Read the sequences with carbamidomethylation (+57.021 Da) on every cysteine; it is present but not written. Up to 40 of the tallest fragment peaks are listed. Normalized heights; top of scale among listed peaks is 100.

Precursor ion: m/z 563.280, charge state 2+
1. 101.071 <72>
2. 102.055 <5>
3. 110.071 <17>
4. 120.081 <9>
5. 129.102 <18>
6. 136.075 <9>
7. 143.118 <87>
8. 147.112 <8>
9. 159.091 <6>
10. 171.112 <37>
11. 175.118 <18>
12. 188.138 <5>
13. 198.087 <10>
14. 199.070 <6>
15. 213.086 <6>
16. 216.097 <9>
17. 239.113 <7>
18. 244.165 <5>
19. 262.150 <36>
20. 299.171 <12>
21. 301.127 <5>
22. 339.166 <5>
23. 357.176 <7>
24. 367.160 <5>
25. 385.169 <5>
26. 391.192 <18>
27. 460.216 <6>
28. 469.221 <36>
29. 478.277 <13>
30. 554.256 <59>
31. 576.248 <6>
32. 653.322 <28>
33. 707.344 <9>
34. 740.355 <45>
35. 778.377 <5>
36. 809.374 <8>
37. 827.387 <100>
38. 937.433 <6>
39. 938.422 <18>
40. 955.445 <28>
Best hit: GLQSSVYESR
Reliability: 0.99
Alternative assignments: nothing close
Modified residues: none
Formula: C47H76N14O18
Bonds covered: 8 of 9
Source protein: Sperm microtubule associated protein 2 (SPMAP2, Q9P2T0)
Neutral mass: 1124.545 Da
Order not fixed by the main ion series: G1-L2
Ion assignments: 101.071 [Imm-Q], 102.055 [Imm-E], 136.075 [Imm-Y], 143.118 [a2], 171.112 [b2], 175.118 [y1], 198.087 [internal QS-H2O], 216.097 [internal QS], 262.150 [y2], 299.171 [b3], 391.192 [y3], 469.221 [y8-H2O++], 554.256 [y4], 653.322 [y5], 740.355 [y6], 809.374 [y7-H2O], 827.387 [y7], 937.433 [y8-H2O], 938.422 [y8-NH3], 955.445 [y8]

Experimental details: Organism(s): Homo sapiens. The sample: material: ejaculated spermatozoa. Enzyme: trypsin. Dissociation method: HCD.